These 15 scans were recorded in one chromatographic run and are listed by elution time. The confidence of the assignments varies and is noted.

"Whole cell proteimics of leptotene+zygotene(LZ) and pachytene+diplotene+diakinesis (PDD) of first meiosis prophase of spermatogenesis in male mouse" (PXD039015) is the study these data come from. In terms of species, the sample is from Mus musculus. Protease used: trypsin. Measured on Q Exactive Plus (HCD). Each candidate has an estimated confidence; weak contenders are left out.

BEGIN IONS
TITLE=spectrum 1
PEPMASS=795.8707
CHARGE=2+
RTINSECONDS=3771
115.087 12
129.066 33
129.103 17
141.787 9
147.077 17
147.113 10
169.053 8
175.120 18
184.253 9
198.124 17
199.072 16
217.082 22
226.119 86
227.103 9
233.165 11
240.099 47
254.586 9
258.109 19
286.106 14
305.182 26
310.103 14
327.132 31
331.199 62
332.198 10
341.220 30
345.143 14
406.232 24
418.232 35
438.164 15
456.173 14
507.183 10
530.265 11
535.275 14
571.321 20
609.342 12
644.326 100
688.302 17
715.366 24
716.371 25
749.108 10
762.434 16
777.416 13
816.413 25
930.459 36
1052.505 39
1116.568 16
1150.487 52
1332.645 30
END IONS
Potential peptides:
  EQSESVNTAPESPSK isolated at M+1 0.99
Share of listed intensity explained: 49%; Bond coverage: 10 of 14; Organism: Mus musculus
Identified fragments: y1-H2O at 129.103, y1 at 147.113, internal SE-H2O at 199.072, internal SE at 217.082, internal PE at 227.103, b2-H2O at 240.099, b2 at 258.109, b3-H2O at 327.132, y3 at 331.199, b3 at 345.143, y4 at 418.232, b4-H2O at 456.173, y6 at 644.326, y7 at 715.366, y7 13C at 716.371, y8 at 816.413, y9 at 930.459, y11 at 1116.568, y13 at 1332.645

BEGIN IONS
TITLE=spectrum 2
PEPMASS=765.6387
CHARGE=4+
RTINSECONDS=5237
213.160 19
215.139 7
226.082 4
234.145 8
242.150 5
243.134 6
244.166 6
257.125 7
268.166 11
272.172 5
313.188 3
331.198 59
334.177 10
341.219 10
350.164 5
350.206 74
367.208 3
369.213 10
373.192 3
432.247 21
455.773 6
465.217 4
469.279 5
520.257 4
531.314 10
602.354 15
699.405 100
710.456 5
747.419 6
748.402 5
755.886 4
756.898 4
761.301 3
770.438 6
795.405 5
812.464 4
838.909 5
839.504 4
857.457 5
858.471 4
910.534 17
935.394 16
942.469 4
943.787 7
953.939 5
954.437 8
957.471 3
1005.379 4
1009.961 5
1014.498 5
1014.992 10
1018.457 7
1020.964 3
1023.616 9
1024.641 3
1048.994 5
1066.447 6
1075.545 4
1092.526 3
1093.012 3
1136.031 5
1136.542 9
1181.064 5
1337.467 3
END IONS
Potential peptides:
  VLQQKLEAIEDDSGRETDSSSAPAVTPSK isolated at M+1 0.99
Share of listed intensity explained: 77%; Bond coverage: 17 of 28; Organism: Mus musculus
Identified fragments: b2 at 213.160, internal LE-CO at 215.139, y2 at 234.145, internal LQ at 242.150, internal LE at 243.134, internal QQ at 257.125, internal PAV at 268.166, y3-H2O at 313.188, y3 at 331.198, b3 at 341.219, y7++ at 350.206, internal PAVT at 369.213, y4 at 432.247, b8++ at 455.773, b4 at 469.279, y5 at 531.314, y6 at 602.354, y7 at 699.405, b6 at 710.456, y8 at 770.438, y17++ at 838.909, b7 at 839.504, b8 at 910.534, b27+++ at 942.469, y19++ at 953.939, y19++ 13C at 954.437, b18++ at 1014.498, b18++ 13C at 1014.992, y20++ at 1018.457, b9 at 1023.616, b20-H2O++ at 1092.526, b20-NH3++ at 1093.012, b21-H2O++ at 1136.031, b21-NH3++ at 1136.542

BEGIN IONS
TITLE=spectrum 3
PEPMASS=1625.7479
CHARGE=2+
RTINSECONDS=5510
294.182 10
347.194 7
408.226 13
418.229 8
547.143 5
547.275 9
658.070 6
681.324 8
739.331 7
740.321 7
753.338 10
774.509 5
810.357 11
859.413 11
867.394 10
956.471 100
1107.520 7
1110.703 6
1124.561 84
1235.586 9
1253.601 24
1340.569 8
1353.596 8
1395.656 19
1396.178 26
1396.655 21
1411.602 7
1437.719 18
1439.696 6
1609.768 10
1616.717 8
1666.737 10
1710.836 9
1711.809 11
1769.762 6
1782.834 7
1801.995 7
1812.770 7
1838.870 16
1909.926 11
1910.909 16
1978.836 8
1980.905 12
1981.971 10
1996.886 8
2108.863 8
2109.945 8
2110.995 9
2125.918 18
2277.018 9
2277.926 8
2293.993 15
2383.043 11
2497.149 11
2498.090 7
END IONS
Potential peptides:
  GEGESPPVNGTDEAAGATGDAIEPAPPSQEAEAK isolated at M+1 0.90
Share of listed intensity explained: 69%; Bond coverage: 15 of 33; Organism: Mus musculus
Identified fragments: internal PPV at 294.182, y3 at 347.194, internal PPVN at 408.226, y4 at 418.229, y5 at 547.275, b8 at 753.338, y8 at 859.413, b9 at 867.394, y9 at 956.471, y11-NH3 at 1107.520, y11 at 1124.561, y12-H2O at 1235.586, y12 at 1253.601, b14 at 1340.569, y29++ at 1395.656, b15 at 1411.602, y14 at 1437.719, y16 at 1609.768, prec-NH3++ at 1616.717, y17 at 1710.836, b20 at 1812.770, y19 at 1838.870, y20 at 1909.926, b22-H2O at 1978.836, b22 at 1996.886, b23-NH3 at 2108.863, b23 at 2125.918, b25-NH3 at 2277.018, b25 at 2293.993, y25 at 2383.043, y26 at 2497.149

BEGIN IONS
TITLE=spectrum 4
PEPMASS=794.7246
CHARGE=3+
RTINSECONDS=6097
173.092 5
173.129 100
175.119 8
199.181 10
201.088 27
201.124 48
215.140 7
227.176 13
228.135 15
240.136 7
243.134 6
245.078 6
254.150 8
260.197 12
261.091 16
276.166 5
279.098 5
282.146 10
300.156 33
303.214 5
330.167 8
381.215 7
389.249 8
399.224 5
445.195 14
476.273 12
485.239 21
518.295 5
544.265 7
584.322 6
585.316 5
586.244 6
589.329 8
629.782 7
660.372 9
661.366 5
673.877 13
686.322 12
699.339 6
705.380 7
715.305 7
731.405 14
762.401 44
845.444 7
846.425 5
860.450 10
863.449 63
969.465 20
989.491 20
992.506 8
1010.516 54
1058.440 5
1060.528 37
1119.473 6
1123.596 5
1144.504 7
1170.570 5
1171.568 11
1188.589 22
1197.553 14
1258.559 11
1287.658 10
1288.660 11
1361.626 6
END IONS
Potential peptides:
  SLEDVEKNNDNLFTGTQSELK isolated at M+1 0.99
Share of listed intensity explained: 51%; Bond coverage: 12 of 20; Organism: Mus musculus
Identified fragments: a2 at 173.129, b2 at 201.124, internal LE-CO at 215.140, internal NL at 228.135, internal LE at 243.134, internal ED at 245.078, y2 at 260.197, b3 at 330.167, b4 at 445.195, y4 at 476.273, b5 at 544.265, b11++ at 629.782, b12++ at 686.322, y6 at 705.380, y7 at 762.401, y8-H2O at 845.444, y8-NH3 at 846.425, y8 at 863.449, y9-H2O at 992.506, y9 at 1010.516, y10 at 1123.596, b10 at 1144.504, b11 at 1258.559

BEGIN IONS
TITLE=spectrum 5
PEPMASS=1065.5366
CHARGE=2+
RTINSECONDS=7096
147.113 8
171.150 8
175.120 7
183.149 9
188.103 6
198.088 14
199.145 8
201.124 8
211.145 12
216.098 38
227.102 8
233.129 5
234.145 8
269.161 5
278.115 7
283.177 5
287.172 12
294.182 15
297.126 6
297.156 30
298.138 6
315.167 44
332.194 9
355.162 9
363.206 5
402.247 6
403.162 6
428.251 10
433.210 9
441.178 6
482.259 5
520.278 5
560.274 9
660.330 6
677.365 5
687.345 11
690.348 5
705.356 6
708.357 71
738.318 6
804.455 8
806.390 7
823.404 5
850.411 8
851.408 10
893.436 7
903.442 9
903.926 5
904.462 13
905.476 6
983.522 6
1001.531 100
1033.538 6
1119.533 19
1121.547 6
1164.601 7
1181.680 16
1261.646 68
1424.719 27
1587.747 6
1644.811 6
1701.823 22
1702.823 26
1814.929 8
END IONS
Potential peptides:
  NTVIGGYYPYPPVPETFSK isolated at M+1 0.99
Share of listed intensity explained: 72%; Bond coverage: 12 of 18; Organism: Mus musculus
Identified fragments: y1 at 147.113, a2 at 188.103, b2-H2O at 198.088, internal TV at 201.124, b2 at 216.098, internal PE at 227.102, y2 at 234.145, internal GGY at 278.115, a3 at 287.172, internal PPV at 294.182, b3-H2O at 297.156, b3-NH3 at 298.138, b3 at 315.167, y3-H2O at 363.206, b4 at 428.251, internal GGYY at 441.178, y4 at 482.259, internal PPVPE at 520.278, a7 at 677.365, b7-H2O at 687.345, y6-H2O at 690.348, b7 at 705.356, y6 at 708.357, b8-H2O at 850.411, y15++ at 851.408, y9-H2O at 983.522, y9 at 1001.531, y10 at 1164.601, y11 at 1261.646, y12 at 1424.719, y14 at 1644.811, y15 at 1701.823, y15 13C at 1702.823, y16 at 1814.929

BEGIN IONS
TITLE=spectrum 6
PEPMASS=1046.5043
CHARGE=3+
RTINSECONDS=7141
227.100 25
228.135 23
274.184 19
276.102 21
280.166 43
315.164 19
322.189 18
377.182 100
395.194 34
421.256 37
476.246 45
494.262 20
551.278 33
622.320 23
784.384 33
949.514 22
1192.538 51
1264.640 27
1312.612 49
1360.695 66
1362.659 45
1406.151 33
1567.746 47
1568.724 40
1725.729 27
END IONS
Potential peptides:
  EPVSVGALSEGEGLGADGPEQKEDTFDVFR isolated at M+2 0.60
  another sequence or form 0.40
Identified fragments: b2 at 227.100, internal VGA at 228.135, internal SVGA at 315.164, y2 at 322.189, b4-H2O at 395.194, y3 at 421.256, b5-H2O at 494.262, b6-H2O at 551.278, b7-H2O at 622.320, y6 at 784.384, y25++ at 1312.612, y13 at 1567.746, b17 at 1568.724

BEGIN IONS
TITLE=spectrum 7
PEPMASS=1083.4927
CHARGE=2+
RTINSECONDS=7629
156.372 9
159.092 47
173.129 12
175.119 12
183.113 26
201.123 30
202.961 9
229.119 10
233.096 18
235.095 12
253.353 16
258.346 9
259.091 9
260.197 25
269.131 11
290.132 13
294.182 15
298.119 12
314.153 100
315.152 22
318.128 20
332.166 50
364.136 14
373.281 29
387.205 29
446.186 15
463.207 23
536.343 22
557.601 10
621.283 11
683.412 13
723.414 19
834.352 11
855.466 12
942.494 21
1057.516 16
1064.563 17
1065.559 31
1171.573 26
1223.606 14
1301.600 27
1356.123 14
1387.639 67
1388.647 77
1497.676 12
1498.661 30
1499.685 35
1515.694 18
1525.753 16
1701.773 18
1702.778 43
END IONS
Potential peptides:
  VTMMWQSENDSGDFYLLK isolated at M+2 0.99
Share of listed intensity explained: 68%; Bond coverage: 13 of 17; Organism: Mus musculus
Identified fragments: immonium W at 159.092, a2 at 173.129, b2-H2O at 183.113, b2 at 201.123, internal TM at 233.096, y2 at 260.197, internal MW-CO at 290.132, b3-H2O at 314.153, internal MW at 318.128, b3 at 332.166, internal TMM at 364.136, y3 at 373.281, internal MWQ at 446.186, b4 at 463.207, y4 at 536.343, y5 at 683.412, y7 at 855.466, y8 at 942.494, y9 at 1057.516, y10 at 1171.573, y12 at 1387.639, y12 13C at 1388.647, y13-H2O at 1497.676, y13-NH3 at 1498.661, y13 at 1515.694, y14 at 1701.773, y14 13C at 1702.778

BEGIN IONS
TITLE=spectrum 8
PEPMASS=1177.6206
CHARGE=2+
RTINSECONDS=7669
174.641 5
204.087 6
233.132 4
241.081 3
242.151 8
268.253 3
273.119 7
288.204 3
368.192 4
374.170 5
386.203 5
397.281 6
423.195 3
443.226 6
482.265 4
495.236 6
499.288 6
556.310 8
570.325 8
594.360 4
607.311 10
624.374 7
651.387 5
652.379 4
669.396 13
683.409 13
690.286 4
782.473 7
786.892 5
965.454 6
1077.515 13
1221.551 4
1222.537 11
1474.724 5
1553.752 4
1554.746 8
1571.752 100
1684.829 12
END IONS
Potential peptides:
  AVSGQLLLPPWNPQSSAPFESK isolated at M+1 0.85
  another sequence or form 0.15
Share of listed intensity explained: 67%; Bond coverage: 7 of 21; Organism: Mus musculus
Identified fragments: internal QL at 242.151, internal SGQ at 273.119, internal PFE at 374.170, internal SGQL at 386.203, b5 at 443.226, internal PPWN at 495.236, b6 at 556.310, y5 at 607.311, b7-H2O at 651.387, b7-NH3 at 652.379, b7 at 669.396, b8 at 782.473, y10 at 1077.515, y13 at 1474.724, y14-H2O at 1553.752, y14-NH3 at 1554.746, y14 at 1571.752, y15 at 1684.829

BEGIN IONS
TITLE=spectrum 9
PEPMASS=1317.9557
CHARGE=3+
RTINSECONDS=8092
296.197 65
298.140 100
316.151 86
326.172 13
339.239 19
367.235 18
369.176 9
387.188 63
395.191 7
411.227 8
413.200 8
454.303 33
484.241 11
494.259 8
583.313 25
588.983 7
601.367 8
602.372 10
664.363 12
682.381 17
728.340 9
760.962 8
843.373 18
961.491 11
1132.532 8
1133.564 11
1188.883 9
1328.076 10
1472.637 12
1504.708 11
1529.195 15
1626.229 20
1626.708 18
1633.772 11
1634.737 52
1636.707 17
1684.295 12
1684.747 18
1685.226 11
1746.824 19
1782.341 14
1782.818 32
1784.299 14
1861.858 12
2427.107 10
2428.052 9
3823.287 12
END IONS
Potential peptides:
  DTVAPVVPDLSSDIDTSN[Deamidated]FDDLEEDKGDEETFPIPK isolated at M+1 0.45
  DTVAPVVPDLSSDIDTSNFDDLEEDKGDEETFPIPK isolated at M+2 0.45
The extra dalton could be deamidation or an isotope peak.
Organism: Mus musculus
Identified fragments under the best match: internal PVV at 296.197, b3-H2O at 298.140, b3 at 316.151, internal PDL at 326.172, y3-H2O at 339.239, internal VAPV at 367.235, b4-H2O at 369.176, b4 at 387.188, internal VVPD at 411.227, y4 at 454.303, b5 at 484.241, b6 at 583.313, y5 at 601.367, y5 13C at 602.372, b7-H2O at 664.363, b7 at 682.381, y10 at 1132.532, y23++ at 1328.076, y26++ at 1472.637, y13 at 1504.708, y27++ at 1529.195, y29-H2O++ at 1626.229, y29-NH3++ at 1626.708, y14 at 1633.772, y30++ at 1684.747, y15 at 1746.824, y32++ at 1782.818, y16 at 1861.858, y21 at 2427.107

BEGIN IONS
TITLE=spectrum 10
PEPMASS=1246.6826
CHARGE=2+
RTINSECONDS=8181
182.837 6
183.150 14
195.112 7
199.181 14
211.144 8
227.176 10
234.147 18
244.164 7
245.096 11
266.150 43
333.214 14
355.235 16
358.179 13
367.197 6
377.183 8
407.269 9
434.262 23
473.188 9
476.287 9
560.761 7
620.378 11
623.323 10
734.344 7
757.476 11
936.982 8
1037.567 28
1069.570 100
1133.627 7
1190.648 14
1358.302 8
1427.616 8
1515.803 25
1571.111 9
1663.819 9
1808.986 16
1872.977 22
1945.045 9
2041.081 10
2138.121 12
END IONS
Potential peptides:
  LLQPPAPIM[Oxidation]PLDTNW[Dioxidation]PLLTVSK 0.40
  another sequence or form 0.60
Identified fragments: internal PI-CO at 183.150, internal PP at 195.112, a2 at 199.181, internal PI at 211.144, b2 at 227.176, y2 at 234.147, internal M[Oxidation]P at 245.096, internal PPA at 266.150, y3 at 333.214, b3 at 355.235, internal PIM[Oxidation] at 358.179, y4 at 434.262, internal PPAPI at 476.287, b6 at 620.378, internal PPAPIM[Oxidation] at 623.323, y7 at 757.476, y16++ at 936.982, y19-CH4SO++ at 1037.567, y19++ at 1069.570, y10 at 1190.648, y13 at 1515.803, y16-CH4SO at 1808.986, y16 at 1872.977, y18 at 2041.081, y19 at 2138.121

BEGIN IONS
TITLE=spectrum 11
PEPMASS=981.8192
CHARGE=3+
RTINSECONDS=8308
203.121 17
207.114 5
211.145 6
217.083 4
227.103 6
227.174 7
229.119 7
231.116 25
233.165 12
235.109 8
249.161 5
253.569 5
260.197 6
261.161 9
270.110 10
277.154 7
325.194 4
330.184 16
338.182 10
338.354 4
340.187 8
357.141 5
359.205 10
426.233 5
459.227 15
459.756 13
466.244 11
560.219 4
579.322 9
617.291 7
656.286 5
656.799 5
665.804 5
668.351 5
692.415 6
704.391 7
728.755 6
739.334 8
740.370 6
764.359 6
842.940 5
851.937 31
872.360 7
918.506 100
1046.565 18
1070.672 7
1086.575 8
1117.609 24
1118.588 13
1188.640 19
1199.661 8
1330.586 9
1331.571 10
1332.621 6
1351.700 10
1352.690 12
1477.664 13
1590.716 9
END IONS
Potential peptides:
  MVVEPSLQDDSEFLYAAQPELLQYR isolated at M+2 0.99
Share of listed intensity explained: 64%; Bond coverage: 14 of 24; Organism: Mus musculus
Identified fragments: a2 at 203.121, internal YA-CO at 207.114, internal SE at 217.083, internal EP at 227.103, internal LL at 227.174, internal VE at 229.119, b2 at 231.116, internal FL-CO at 233.165, internal YA at 235.109, internal LY-CO at 249.161, internal FL at 261.161, internal LY at 277.154, b3 at 330.184, y2 at 338.182, internal PEL at 340.187, internal PSLQ at 426.233, b4 at 459.227, y7++ at 459.756, y3 at 466.244, y4 at 579.322, internal PSLQDD at 656.286, y5 at 692.415, y7 at 918.506, y8 at 1046.565, y9 at 1117.609, y10 at 1188.640, b12 at 1330.586, y11 at 1351.700, b13 at 1477.664

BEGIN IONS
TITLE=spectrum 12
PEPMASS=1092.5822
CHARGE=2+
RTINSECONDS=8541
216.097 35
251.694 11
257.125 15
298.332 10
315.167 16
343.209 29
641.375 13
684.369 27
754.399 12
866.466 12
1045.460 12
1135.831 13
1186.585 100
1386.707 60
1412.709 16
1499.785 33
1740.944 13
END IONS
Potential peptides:
  SQVQQLISLPMWMGLQPAR isolated at M+1 0.90
Share of listed intensity explained: 83%; Bond coverage: 8 of 18; Organism: Mus musculus
Identified fragments: b2 at 216.097, internal QQ at 257.125, b3 at 315.167, y3 at 343.209, y6 at 641.375, b6 at 684.369, b8-H2O at 866.466, y10 at 1186.585, y12 at 1386.707, y13 at 1499.785, y15 at 1740.944

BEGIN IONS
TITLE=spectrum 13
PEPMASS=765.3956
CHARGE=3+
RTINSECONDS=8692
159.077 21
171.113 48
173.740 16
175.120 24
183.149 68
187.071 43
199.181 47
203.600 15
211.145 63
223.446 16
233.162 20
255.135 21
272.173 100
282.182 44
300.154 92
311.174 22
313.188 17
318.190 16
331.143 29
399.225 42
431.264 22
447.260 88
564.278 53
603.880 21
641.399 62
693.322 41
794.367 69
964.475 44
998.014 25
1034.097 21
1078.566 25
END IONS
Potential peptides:
  DALVMAQILKDMGITEYEPR isolated at M+1 0.90
Share of listed intensity explained: 50%; Bond coverage: 9 of 19; Organism: Mus musculus
Identified fragments: a2 at 159.077, internal GI at 171.113, y1 at 175.120, b2 at 187.071, y2 at 272.173, b3 at 300.154, internal AQI at 313.188, internal MAQ at 331.143, b4 at 399.225, y4 at 564.278, y5 at 693.322, y6 at 794.367, y8 at 964.475

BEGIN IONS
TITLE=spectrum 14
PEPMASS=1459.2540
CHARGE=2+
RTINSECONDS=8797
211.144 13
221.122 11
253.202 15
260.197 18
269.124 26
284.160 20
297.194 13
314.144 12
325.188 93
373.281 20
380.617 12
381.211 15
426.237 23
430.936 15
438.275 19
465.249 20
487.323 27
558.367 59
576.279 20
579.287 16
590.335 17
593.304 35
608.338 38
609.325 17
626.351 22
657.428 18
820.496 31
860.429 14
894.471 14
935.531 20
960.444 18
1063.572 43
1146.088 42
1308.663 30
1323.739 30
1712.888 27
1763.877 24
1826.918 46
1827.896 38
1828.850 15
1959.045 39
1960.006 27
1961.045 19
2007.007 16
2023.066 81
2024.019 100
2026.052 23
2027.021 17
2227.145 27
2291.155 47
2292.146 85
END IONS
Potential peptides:
  ISTPLNPGNPVNNQM[Oxidation]FIQDYVANLLK isolated at M+1 0.90
  ISTPLNPGNPVN[Deamidated]NQM[Oxidation]FIQDYVANLLK 0.05
The extra dalton could be deamidation or an isotope peak.
Share of listed intensity explained: 68%; Bond coverage: 13 of 25; Organism: Mus musculus
Identified fragments under the best match: internal PL at 211.144, y2 at 260.197, internal NPG at 269.124, b3-H2O at 284.160, internal PLN at 325.188, y3 at 373.281, b4-H2O at 381.211, internal TPLN at 426.237, internal PGNPV at 465.249, y4 at 487.323, y5 at 558.367, internal PGNPVN at 579.287, internal PLNPGN at 593.304, b6-H2O at 608.338, b6-NH3 at 609.325, b6 at 626.351, y6 at 657.428, y7 at 820.496, b9 at 894.471, y8 at 935.531, y9 at 1063.572, y20++ at 1146.088, y11 at 1323.739, y14 at 1712.888, y15 at 1826.918, y17-CH4SO at 1959.045, y17 at 2023.066, y20-CH4SO at 2227.145, y20 at 2291.155, y20 13C at 2292.146

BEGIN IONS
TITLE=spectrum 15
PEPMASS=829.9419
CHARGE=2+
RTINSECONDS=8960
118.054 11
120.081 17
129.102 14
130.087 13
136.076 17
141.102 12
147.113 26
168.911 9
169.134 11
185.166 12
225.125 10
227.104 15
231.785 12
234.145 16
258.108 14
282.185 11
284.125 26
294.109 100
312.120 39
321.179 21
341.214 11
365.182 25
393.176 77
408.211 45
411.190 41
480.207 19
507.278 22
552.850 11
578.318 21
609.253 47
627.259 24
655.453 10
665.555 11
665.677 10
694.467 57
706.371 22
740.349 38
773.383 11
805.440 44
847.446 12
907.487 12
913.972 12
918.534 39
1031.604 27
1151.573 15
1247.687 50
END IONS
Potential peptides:
  GGRHVDYVVDQVVSK isolated at M+1 0.65
  another sequence or form 0.35
Identified fragments: y1-H2O at 129.102, y1-NH3 at 130.087, immonium Y at 136.076, y1 at 147.113, y2 at 234.145, b4 at 408.211, b5 at 507.278